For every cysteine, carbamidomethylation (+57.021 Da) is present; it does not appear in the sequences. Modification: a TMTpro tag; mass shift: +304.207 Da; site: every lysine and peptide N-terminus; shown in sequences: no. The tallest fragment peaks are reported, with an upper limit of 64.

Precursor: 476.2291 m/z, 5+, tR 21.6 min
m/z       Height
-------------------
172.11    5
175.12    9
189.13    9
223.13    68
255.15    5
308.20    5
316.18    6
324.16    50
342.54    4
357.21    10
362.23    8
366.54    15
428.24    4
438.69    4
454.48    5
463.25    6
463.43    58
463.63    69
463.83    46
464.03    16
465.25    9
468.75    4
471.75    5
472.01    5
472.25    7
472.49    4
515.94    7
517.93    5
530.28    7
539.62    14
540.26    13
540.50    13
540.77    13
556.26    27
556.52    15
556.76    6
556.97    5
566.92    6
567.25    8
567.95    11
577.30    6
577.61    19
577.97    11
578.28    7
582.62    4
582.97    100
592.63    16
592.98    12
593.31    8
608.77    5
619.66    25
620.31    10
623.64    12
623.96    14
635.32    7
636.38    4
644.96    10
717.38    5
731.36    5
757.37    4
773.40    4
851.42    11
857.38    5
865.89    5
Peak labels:
ion	m/z
y1	175.12
y3^2+	223.13
b3^2+	308.20
y5^2+	324.16
b1	362.23
b8^3+	366.54
y3-17	428.24
y7^2+	438.69
precursor-64^5+	463.43
precursor-64^5+ iso1	463.63
precursor-64^5+ iso2	463.83
precursor-64^5+ iso3	464.03
y9^2+	567.25
b13^3+	577.61
b15^3+	644.96
b13^2+	865.89
Possible identities:
1. GPRPGRGDM[+15.9949]EQNDSDNRR (90%)
Intensity explained: 44% | Backbone bonds with an ion: 8 of 17 | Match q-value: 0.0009 | From protein: Ras GTPase-activating protein-binding protein 2 (G3BP2, Q9UN86) | Position in protein: 306-323 | Protein's organism: Homo sapiens | Precursor neutral mass: 2376.109 Da

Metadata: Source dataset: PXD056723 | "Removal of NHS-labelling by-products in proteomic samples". Species listed for the study: Homo sapiens and Bos taurus. Digested with trypsin. Acquired on Orbitrap Ascend with HCD.